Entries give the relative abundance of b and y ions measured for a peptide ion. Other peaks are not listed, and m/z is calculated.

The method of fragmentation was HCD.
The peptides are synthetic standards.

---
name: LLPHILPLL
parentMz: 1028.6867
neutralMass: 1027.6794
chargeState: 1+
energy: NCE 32
mz: [227.175, 245.186, 324.228, 342.239, 455.323, 461.287, 574.371, 687.455, 705.466, 784.508, 802.519, 897.592]
int: [4, 2, 4, 9, 7, 100, 75, 52, 2, 4, 21, 4]
annotation: ["b2", "y2", "b3", "y3", "y4", "b4", "b5", "b6", "y6", "b7", "y7", "b8"]

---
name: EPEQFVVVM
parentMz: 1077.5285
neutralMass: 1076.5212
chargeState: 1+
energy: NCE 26
mz: [227.103, 484.204, 594.332, 631.272, 722.391, 730.341, 829.409, 928.477]
int: [4, 12, 2, 35, 2, 95, 100, 57]
annotation: ["b2", "b4", "y5", "b5", "y6", "b6", "b7", "b8"]

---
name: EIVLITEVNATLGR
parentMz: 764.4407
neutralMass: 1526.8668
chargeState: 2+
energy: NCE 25
mz: [175.119, 232.140, 243.134, 342.202, 345.224, 446.272, 455.286, 517.309, 537.301, 568.370, 593.843, 631.352, 643.377, 669.418, 730.421, 798.461, 859.463, 897.529, 960.511, 1073.595, 1082.609, 1186.679, 1285.747]
int: [1, 7, 21, 35, 4, 6, 41, 5, 3, 16, 4, 17, 4, 5, 24, 3, 24, 2, 100, 45, 2, 23, 8]
annotation: ["y1", "y2", "b2", "b3", "y3", "y4", "b4", "y5", "y10++", "b5", "y11++", "y6", "y12++", "b6", "y7", "b7", "y8", "b8", "y9", "y10", "b10", "y11", "y12"]

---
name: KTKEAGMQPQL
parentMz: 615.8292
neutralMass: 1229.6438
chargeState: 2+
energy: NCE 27
mz: [230.150, 260.160, 357.213, 437.726, 485.272, 486.253, 487.287, 550.282, 558.325, 746.387, 874.445, 971.498, 1001.508, 1102.556]
int: [3, 6, 90, 5, 5, 9, 2, 46, 6, 14, 100, 5, 3, 5]
annotation: ["b2", "y2", "y3", "b8++", "y4", "b9++", "b4", "b10++", "b5", "b7", "b8", "b9", "y9", "y10"]

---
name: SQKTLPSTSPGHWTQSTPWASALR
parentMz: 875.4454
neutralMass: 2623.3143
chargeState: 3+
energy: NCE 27
mz: [175.119, 216.098, 344.193, 445.241, 558.325, 611.315, 800.441, 847.924, 901.489, 941.963, 988.521, 1034.006, 1090.548, 1116.580, 1141.072, 1205.119, 1217.627, 1403.707, 1694.840]
int: [9, 18, 8, 14, 29, 7, 16, 24, 5, 8, 7, 100, 21, 12, 36, 7, 20, 9, 5]
annotation: ["y1", "b2", "b3", "b4", "b5", "b12++", "y7", "y15++", "y8", "y17++", "y9", "y19++", "y20++", "y10", "y21++", "y22++", "y11", "y12", "y15"]

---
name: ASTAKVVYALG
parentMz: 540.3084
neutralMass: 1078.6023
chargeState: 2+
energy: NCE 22
mz: [159.076, 189.123, 260.160, 410.732, 423.224, 446.250, 459.256, 461.274, 502.792, 522.292, 558.325, 657.393, 749.456, 820.456, 891.493, 921.540]
int: [3, 39, 6, 6, 10, 63, 1, 2, 32, 18, 3, 12, 2, 13, 100, 4]
annotation: ["b2", "y2", "y3", "b8++", "y4", "b9++", "b5", "y9++", "b10++", "y5", "b6", "b7", "y7", "b8", "b9", "y9"]

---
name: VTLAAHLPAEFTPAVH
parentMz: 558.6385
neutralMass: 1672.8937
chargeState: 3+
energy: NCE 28
mz: [156.077, 201.123, 212.121, 255.145, 262.645, 314.207, 326.182, 336.179, 353.716, 385.245, 423.235, 437.761, 456.282, 484.745, 502.282, 524.283, 541.287, 575.816, 593.341, 609.817, 626.340, 645.336, 671.351, 680.854, 706.425, 737.396, 787.920, 800.394, 871.431, 874.515, 968.484, 1003.557, 1081.568, 1150.625, 1218.627, 1419.763]
int: [76, 75, 17, 18, 9, 2, 6, 3, 4, 3, 100, 3, 1, 29, 8, 27, 5, 2, 11, 11, 4, 10, 20, 26, 21, 79, 48, 8, 5, 7, 54, 16, 7, 4, 1, 2]
annotation: ["y1", "b2", "y4++", "y2", "y5++", "b3", "y3", "y6++", "b7++", "b4", "y4", "b9++", "b5", "y9++", "b10++", "y5", "y10++", "b11++", "b6", "y11++", "b12++", "y12++", "y6", "y13++", "b7", "y14++", "y15++", "y7", "y8", "b9", "y9", "b10", "y10", "b11", "y11", "b14"]

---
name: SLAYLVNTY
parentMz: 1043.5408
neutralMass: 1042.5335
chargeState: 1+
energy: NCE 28
mz: [182.081, 201.123, 272.160, 283.129, 397.172, 435.224, 496.240, 548.308, 609.324, 647.376, 761.419, 772.388, 843.425, 862.467]
int: [1, 10, 56, 12, 12, 94, 8, 100, 8, 45, 7, 5, 2, 16]
annotation: ["y1", "b2", "b3", "y2", "y3", "b4", "y4", "b5", "y5", "b6", "b7", "y6", "y7", "b8"]

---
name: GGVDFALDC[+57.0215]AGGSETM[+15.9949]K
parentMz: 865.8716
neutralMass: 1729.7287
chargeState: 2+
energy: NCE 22
mz: [147.113, 214.119, 294.148, 329.146, 395.196, 476.214, 524.238, 547.251, 611.271, 660.335, 668.292, 701.802, 725.313, 759.316, 775.362, 796.351, 808.850, 935.393, 956.381, 1006.430, 1063.451, 1071.408, 1120.473, 1184.492, 1255.529, 1336.547, 1402.598, 1584.630]
int: [11, 6, 11, 22, 22, 28, 11, 50, 11, 50, 22, 22, 61, 17, 22, 28, 6, 11, 50, 22, 11, 100, 11, 78, 50, 6, 17, 6]
annotation: ["y1", "b3", "y2", "b4", "y3", "b5", "y4", "b6", "y5", "b7", "y6", "y13++", "y7", "y14++", "b8", "y8", "y15++", "b9", "y9", "b10", "b11", "y10", "b12", "y11", "y12", "b14", "y13", "b16"]

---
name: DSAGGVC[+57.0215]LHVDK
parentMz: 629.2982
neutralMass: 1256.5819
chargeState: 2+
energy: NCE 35
mz: [147.113, 203.066, 262.140, 274.103, 331.125, 361.208, 386.195, 388.146, 435.729, 464.239, 487.215, 492.750, 498.267, 528.269, 571.785, 611.351, 771.382, 870.450, 927.472, 984.493, 1055.530]
int: [100, 36, 28, 3, 9, 21, 5, 10, 4, 9, 5, 27, 44, 17, 4, 17, 53, 12, 20, 47, 13]
annotation: ["y1", "b2", "y2", "b3", "b4", "y3", "y6++", "b5", "y7++", "y8++", "b6", "y9++", "y4", "y10++", "y11++", "y5", "y6", "y7", "y8", "y9", "y10"]

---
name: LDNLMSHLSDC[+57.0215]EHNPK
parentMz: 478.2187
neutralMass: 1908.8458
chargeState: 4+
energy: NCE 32
mz: [244.166, 618.775, 662.291, 727.811, 784.341, 986.400]
int: [50, 50, 100, 75, 50, 50]
annotation: ["y2", "y10++", "y11++", "y12++", "y6", "y8"]

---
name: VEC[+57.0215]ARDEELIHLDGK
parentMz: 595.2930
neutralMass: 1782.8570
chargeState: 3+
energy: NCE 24
mz: [204.134, 229.118, 285.156, 432.245, 495.203, 551.745, 569.304, 676.817, 682.388, 698.365, 778.380, 790.872, 842.902, 989.399, 1102.483, 1215.567]
int: [36, 14, 14, 7, 7, 7, 29, 21, 14, 7, 86, 100, 50, 14, 14, 14]
annotation: ["y2", "b2", "y5++", "y4", "b8++", "b9++", "y5", "b11++", "y6", "y12++", "y13++", "b13++", "y14++", "b8", "b9", "b10"]